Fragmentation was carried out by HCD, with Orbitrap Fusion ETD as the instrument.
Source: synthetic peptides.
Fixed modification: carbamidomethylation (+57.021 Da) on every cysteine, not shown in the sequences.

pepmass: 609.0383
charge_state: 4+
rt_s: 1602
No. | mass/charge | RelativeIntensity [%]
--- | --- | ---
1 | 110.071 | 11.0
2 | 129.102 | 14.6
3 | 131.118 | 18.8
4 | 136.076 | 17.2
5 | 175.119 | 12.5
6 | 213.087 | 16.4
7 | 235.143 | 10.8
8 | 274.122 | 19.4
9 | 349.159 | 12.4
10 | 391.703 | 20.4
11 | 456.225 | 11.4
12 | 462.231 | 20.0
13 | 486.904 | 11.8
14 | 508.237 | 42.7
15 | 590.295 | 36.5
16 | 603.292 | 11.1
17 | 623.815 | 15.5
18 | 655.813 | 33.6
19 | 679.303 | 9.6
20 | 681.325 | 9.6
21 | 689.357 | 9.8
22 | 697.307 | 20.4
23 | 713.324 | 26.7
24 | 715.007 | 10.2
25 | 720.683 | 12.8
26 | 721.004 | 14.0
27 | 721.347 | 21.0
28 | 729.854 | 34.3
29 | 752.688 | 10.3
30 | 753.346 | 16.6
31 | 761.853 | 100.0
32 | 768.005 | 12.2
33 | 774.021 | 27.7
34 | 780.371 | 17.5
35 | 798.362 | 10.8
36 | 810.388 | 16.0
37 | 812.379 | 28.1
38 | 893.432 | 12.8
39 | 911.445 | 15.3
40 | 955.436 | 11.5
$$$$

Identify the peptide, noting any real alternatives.
LCANHTITPDMSLQNM[Oxidation]KGTER (85%); else LCANHTITPDM[Oxidation]SLQNMKGTER (10%)
These differ only in where the modification sits.

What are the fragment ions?
110.071 [immonium H]; 175.119 [y1+]; 213.087 [int. PD]; 274.122 [b2+]; 349.159 [b6++]; 456.225 [b8++]; 462.231 [y4+]; 508.237 [y13+++]; 590.295 [y10++]; 623.815 [y11-CH4SO++]; 655.813 [y11++]; 679.303 [b6-H2O+]; 681.325 [y12-CH4SO++]; 697.307 [b6+]; 713.324 [y12++]; 720.683 [y19+++]; 729.854 [y13-CH4SO++]; 753.346 [y13-NH3++]; 761.853 [y13++]; 774.021 [y20+++]; 780.371 [y14-CH4SO++]; 810.388 [b7+]; 812.379 [y14++]; 893.432 [b8-H2O+]; 911.445 [b8+]